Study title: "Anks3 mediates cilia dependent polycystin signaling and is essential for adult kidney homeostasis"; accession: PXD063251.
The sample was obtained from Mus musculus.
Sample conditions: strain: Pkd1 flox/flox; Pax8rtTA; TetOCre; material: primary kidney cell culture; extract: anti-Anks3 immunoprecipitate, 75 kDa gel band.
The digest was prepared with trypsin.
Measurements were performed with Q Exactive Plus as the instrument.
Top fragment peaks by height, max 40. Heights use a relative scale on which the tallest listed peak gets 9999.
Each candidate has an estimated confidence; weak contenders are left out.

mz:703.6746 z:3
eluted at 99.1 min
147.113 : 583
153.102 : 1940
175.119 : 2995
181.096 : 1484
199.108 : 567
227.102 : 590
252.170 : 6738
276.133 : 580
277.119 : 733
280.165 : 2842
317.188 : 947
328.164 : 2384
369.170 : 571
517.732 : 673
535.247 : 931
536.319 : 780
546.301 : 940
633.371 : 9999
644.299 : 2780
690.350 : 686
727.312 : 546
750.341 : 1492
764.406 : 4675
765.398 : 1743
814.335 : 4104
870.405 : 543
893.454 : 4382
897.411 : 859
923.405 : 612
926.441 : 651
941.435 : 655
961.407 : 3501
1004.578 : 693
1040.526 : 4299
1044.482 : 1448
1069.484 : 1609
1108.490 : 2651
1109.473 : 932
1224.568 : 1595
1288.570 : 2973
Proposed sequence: EKDRDPEAQFEMPYVVR, 99%
Modified residues: none | Calculated mass: 2107.9997 Da | Precursor error: +1.1 ppm | Matched intensity: 48% | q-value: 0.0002 | Observed mass: 2108.002 Da | Stretches of unproven order: E1-K2, D3-D5, P6-E7, Y14-V16
Fragment annotation:
147.113 : 583 [unassigned]
153.102 : 1940 [unassigned]
175.119 : 2995 [y1]
181.096 : 1484 [unassigned]
199.108 : 567 [int(PE-CO)]
227.102 : 590 [int(PE)]
252.170 : 6738 [unassigned]
276.133 : 580 [int(QF)]
277.119 : 733 [int(FE)]
280.165 : 2842 [unassigned]
317.188 : 947 [y5++]
328.164 : 2384 [unassigned]
369.170 : 571 [unassigned]
517.732 : 673 [unassigned]
535.247 : 931 [b9++]
536.319 : 780 [y4]
546.301 : 940 [unassigned]
633.371 : 9999 [y5]
644.299 : 2780 [b5]
690.350 : 686 [unassigned]
727.312 : 546 [unassigned]
750.341 : 1492 [unassigned]
764.406 : 4675 [y6]
765.398 : 1743 [unassigned]
814.335 : 4104 [unassigned]
870.405 : 543 [b7]
893.454 : 4382 [y7]
897.411 : 859 [unassigned]
923.405 : 612 [b8-H2O]
926.441 : 651 [y15++]
941.435 : 655 [b8]
961.407 : 3501 [unassigned]
1004.578 : 693 [unassigned]
1040.526 : 4299 [y8]
1044.482 : 1448 [unassigned]
1069.484 : 1609 [b9]
1108.490 : 2651 [unassigned]
1109.473 : 932 [unassigned]
1224.568 : 1595 [unassigned]
1288.570 : 2973 [unassigned]